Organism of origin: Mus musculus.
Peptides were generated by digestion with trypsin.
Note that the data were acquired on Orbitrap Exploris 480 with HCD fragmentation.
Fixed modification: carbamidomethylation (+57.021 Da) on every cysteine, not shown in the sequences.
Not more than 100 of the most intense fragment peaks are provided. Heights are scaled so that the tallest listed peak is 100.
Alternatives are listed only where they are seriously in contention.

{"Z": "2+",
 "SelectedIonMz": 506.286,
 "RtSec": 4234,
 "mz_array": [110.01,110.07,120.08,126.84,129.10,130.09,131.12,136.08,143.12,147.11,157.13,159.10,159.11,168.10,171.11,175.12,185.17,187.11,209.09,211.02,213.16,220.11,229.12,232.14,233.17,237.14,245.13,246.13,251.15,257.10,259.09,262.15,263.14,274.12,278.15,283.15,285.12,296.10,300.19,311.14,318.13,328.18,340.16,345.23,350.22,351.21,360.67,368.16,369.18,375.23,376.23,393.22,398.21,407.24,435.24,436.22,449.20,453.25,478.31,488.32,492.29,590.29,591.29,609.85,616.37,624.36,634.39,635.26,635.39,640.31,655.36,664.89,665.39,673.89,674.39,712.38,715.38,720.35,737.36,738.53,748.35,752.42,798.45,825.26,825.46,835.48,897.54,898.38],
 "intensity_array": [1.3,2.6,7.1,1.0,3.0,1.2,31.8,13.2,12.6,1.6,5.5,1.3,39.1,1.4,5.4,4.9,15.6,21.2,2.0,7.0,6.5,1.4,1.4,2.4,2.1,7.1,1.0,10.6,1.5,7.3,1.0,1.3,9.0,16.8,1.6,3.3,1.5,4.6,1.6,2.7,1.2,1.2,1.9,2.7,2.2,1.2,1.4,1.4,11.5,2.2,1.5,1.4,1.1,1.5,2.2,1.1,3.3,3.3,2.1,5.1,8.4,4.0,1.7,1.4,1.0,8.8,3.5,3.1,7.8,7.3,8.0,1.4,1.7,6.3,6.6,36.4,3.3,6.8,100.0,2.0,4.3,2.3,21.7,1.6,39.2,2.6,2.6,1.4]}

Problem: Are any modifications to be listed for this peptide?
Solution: The answer is no.

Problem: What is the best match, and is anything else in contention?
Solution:
* SVLGYFIGR [very strong, 99%]

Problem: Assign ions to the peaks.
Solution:
- 825.46: y7+
- 159.11: a2+
- 712.38: y6+
- 187.11: b2+
- 136.08: imm. Y
- 492.29: y4+
- 655.36: y5+
- 120.08: imm. F
- 175.12: y1+
- 345.23: y3+
- 232.14: y2+
- 300.19: b3+
- 368.16: internal-GYF
- 328.18: y5++

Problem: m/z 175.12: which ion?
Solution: Ion y1+ is the peak at m/z 175.12: the last residue (R), charge 1+.

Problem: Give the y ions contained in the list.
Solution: y1, y2, y3, y4, y5, y6 and y7.

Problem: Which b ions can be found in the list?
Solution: b2 and b3.